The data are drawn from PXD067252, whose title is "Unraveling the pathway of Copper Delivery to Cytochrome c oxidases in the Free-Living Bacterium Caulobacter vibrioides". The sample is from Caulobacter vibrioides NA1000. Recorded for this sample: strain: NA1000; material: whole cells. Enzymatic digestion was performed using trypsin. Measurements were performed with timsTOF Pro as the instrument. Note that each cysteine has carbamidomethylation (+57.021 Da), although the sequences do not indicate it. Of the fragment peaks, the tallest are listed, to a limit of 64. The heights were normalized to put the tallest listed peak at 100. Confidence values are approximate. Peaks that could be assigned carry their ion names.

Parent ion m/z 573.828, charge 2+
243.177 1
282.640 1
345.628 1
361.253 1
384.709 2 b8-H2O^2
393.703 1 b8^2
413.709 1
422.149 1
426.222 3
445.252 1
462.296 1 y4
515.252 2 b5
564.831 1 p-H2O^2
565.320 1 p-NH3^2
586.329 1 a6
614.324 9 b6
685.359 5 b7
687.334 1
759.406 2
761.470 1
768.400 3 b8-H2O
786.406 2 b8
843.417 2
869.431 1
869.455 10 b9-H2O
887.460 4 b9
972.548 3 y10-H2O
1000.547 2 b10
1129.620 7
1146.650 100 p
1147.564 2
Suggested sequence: RETGAVATTLK, 0.99
Modified residues: none
Theoretical neutral mass: 1145.6404 Da
Intensity explained: 84%
Bonds covered: 6 of 10
Species: Caulobacter vibrioides